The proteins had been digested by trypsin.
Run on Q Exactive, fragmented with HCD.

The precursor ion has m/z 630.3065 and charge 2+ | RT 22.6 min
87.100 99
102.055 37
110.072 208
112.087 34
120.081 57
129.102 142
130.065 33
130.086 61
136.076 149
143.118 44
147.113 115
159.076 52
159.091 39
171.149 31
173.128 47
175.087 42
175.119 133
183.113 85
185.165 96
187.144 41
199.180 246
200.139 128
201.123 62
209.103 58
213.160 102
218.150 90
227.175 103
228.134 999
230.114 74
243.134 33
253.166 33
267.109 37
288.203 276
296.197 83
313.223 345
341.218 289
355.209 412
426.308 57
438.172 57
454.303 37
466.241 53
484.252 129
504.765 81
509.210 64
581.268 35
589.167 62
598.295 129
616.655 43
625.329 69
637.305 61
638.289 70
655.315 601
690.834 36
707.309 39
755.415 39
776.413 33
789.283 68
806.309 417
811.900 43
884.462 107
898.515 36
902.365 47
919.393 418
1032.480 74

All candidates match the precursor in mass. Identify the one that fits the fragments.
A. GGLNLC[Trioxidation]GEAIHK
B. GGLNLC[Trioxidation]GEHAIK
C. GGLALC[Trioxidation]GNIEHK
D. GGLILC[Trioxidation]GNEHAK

D
Number of matched b and y ions: 3 for A, 3 for B, 3 for C and 12 for D.

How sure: probable
Annotated peaks:
ion	m/z
immonium E	102.055
immonium H	110.072
y_1-H2O	129.102
y_1-NH3	130.086
y_1	147.113
int. LI-CO	199.180
a_3	200.139
y_2-NH3	201.123
int. HA	209.103
y_2	218.150
int. LI	227.175
b_3	228.134
int. EH	267.109
a_4	313.223
b_4	341.218
y_3	355.209
a_5	426.308
int. GNEH	438.172
b_5	454.303
y_4-H2O	466.241
y_4	484.252
y_5-NH3	581.268
y_5	598.295
y_6-H2O	637.305
y_6-NH3	638.289
y_6	655.315
y_7-NH3	789.283
y_7	806.309
y_8-NH3	902.365
y_8	919.393
y_9	1032.480